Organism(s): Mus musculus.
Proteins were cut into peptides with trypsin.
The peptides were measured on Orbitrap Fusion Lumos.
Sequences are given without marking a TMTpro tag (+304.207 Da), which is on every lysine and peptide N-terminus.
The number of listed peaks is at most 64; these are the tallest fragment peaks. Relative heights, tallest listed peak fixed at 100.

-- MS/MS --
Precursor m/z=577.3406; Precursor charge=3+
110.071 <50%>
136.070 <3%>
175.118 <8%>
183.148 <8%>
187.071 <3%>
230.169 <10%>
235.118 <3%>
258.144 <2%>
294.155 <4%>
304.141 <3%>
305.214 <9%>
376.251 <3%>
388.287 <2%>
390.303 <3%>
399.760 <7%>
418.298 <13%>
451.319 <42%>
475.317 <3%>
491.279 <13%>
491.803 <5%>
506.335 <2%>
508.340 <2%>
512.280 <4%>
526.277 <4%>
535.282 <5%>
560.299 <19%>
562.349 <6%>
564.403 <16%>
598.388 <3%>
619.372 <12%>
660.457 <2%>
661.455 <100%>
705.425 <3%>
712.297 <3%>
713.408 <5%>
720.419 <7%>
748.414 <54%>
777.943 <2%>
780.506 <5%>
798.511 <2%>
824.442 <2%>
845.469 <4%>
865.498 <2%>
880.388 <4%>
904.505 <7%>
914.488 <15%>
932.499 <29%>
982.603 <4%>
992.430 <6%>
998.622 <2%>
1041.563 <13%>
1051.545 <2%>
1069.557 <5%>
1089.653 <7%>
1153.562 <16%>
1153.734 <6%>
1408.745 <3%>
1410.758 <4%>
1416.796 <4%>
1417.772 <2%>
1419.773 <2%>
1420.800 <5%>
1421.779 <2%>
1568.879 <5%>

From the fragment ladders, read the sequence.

The precursor ion at m/z 577.3406 carries charge 3+, so its neutral mass is 1729.000 Da.

Beginning at water plus a proton (19.018), read the y ions from the C-terminus:
y1 451.319: +432.301 = K(+304.21)
y2 564.403: +113.084 = L/I
y3 661.455: +97.052 = P
y4 798.511: +137.056 = H
y6 982.603: +184.092 = a gap that could be P + S
Going from the last y ion to the whole peptide (MH+): 747.40 = an unresolved gap

b series, N-terminal residue first, counted from a proton (1.007):
b1 418.298: +417.291 = L/I with the terminal +304.21
b2 475.317: +57.019 = G
b3 562.349: +87.032 = S
b4 619.372: +57.023 = G
b5 748.414: +129.042 = E
b6 845.469: +97.055 = P
b7 932.499: +87.030 = S
b8 1069.557: +137.058 = H
What is left from the last b ion to MH+ less water: 642.44 = an unresolved gap

Sequence matched: LGSGEPSHPIK (theoretical mass 1729.002 Da). The ladders do not distinguish L from I.

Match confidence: 99%
Fragment annotation:
mz,ion
110.071,imm. H
187.071,internal GE
235.118,internal HP
305.214,cleaved tag
390.303,a1+
399.760,y4++
418.298,b1+
451.319,y1+
475.317,b2+
491.803,y6++
526.277,b8-H2O++
535.282,b8++
562.349,b3+
564.403,y2+
619.372,b4+
661.455,y3+
720.419,a5+
748.414,b5+
780.506,y4-H2O+
798.511,y4+
845.469,b6+
904.505,a7+
914.488,b7-H2O+
932.499,b7+
982.603,y6+
1041.563,a8+
1051.545,b8-H2O+
1069.557,b8+